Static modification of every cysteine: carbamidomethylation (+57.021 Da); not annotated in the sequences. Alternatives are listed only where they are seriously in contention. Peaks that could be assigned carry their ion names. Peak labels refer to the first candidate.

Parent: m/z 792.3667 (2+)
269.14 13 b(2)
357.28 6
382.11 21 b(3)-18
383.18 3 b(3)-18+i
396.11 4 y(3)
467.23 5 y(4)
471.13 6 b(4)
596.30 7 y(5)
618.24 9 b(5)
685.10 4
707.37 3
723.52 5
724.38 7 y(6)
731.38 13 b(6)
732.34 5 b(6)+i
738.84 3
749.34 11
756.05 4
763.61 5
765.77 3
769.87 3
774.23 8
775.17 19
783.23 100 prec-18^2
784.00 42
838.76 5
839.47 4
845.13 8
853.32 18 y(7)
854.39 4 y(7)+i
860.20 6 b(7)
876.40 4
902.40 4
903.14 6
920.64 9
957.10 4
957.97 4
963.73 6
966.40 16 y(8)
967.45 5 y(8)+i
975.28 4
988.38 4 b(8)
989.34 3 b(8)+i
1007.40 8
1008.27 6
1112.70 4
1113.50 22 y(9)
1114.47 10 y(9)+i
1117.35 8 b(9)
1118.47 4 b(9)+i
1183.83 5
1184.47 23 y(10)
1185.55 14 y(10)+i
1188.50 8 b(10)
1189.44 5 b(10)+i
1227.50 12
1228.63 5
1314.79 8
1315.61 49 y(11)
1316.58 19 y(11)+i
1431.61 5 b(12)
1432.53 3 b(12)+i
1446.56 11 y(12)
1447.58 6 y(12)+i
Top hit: HMMAFIEQEANEK[+6.0201]
Match probability: 0.99
PTMs: a heavy SILAC label on K13
Chemical formula: C61[13C]6H104N18O22S2
Calculated monoisotopic mass: 1582.7215 Da
Precursor error: -1.7 ppm
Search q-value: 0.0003
Observed mass: 1582.719 Da
Order taken from the database: N11-E12

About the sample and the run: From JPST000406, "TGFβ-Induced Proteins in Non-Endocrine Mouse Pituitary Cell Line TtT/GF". The sample was taken from Mus musculus. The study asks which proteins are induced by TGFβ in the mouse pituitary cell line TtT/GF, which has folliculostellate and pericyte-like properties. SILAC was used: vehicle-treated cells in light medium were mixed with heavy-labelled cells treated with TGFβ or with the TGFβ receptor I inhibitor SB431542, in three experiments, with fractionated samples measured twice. Sample conditions: strain: TtT/GF; material: cultured cells; silac mix: vehicle (light) and TGFβ (heavy); fraction: fraction 5. Proteolytic enzyme: trypsin. Instrument of acquisition: LTQ Orbitrap. Fragment m/z values are accurate only to about 0.5.